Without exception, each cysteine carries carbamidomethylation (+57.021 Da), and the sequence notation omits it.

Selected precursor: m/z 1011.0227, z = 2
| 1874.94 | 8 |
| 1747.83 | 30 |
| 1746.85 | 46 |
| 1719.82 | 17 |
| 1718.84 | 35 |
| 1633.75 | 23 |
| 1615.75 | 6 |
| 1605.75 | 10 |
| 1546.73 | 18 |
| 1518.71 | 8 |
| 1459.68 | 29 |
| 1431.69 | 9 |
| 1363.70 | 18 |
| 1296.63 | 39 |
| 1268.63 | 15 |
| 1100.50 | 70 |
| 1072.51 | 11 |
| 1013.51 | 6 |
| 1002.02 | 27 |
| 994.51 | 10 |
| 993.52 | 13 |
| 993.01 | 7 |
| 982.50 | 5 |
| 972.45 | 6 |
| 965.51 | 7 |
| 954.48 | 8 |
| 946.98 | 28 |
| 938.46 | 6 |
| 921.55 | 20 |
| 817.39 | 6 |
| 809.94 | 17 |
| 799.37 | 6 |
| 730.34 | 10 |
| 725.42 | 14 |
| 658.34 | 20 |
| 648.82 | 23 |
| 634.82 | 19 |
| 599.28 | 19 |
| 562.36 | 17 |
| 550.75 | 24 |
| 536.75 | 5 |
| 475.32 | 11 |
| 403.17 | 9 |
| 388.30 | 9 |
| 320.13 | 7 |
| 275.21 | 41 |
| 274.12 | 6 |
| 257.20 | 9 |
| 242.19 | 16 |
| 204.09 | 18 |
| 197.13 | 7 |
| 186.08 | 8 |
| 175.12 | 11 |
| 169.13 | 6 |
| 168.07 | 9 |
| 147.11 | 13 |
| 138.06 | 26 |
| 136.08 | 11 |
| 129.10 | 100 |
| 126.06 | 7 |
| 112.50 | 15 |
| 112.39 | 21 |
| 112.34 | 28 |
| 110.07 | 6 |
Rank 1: ICEVRPCGQPVYSSLKK
Estimated probability: 99%
PTMs: only the fixed ones
Intensity explained: 70%
Backbone bonds with an ion: 13 of 16
Source protein: CCN family member 1 (CCN1, O00622)
Protein's organism: Homo sapiens
Residues the ladder does not order: V4-R5, P6-G8
Fragment assignments: 129.10 y1-H2O | 136.08 Imm-Y | 147.11 y1 | 169.13 internal-PV-CO | 197.13 internal-PV | 242.19 internal-LK | 257.20 y2-H2O | 274.12 b2 | 275.21 y2 | 388.30 y3 | 403.17 b3 | 475.32 y4 | 550.75 b9(2+) | 562.36 y5 | 599.28 b10(2+) | 648.82 b11(2+) | 658.34 b5 | 725.42 y6 | 730.34 b12(2+) | 809.94 y14(2+) | 817.39 b14(2+) | 921.55 y8 | 954.48 y16(2+) | 972.45 b8 | 1002.02 precursor-H2O(2+) | 1072.51 a9 | 1100.50 b9 | 1268.63 a11 | 1296.63 b11 | 1363.70 y12 | 1431.69 a12 | 1459.68 b12 | 1546.73 b13 | 1615.75 b14-H2O | 1633.75 b14 | 1718.84 a15 | 1746.85 b15 | 1874.94 b16

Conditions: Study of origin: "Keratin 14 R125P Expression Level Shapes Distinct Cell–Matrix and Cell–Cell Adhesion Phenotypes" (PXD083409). Taxonomy: Homo sapiens. The protein sample was treated with trypsin for digestion. The mass spectrometer used for acquisition was Q Exactive HF.